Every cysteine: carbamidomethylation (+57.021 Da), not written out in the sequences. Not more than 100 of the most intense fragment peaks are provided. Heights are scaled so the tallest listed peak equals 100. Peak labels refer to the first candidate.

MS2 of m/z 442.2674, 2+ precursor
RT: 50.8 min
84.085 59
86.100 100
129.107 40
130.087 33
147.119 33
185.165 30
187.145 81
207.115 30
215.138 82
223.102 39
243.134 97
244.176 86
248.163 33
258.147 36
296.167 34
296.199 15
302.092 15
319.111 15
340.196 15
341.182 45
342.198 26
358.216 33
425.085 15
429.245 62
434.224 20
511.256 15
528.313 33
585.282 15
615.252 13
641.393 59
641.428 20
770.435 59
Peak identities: 358.216 = y3 +NPK, 429.245 = y4 +A, 528.313 = y5 +V, 641.393 = y6 +L, 770.435 = y7 +E, 243.134 = b2 +IE, 130.087 = y1-NH3, 340.196 = y3-H2O, 341.182 = y3-NH3, 86.100 = a1, 215.138 = a2, 342.198 = internal ELV
ID: IELVANPK - 0.99
PTMs: none
Chemical formula: C40H70N10O12
Mass error: +3.1 ppm
Intensity explained: 50%
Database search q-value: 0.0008
Observed mass: 882.520 Da

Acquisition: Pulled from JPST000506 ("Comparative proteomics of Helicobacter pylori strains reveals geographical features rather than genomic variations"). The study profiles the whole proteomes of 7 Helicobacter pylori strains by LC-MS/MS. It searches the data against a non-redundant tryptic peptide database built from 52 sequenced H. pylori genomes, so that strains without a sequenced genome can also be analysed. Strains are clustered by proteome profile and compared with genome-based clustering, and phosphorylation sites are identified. Sample details: organism: Helicobacter pylori. Proteins were digested with trypsin.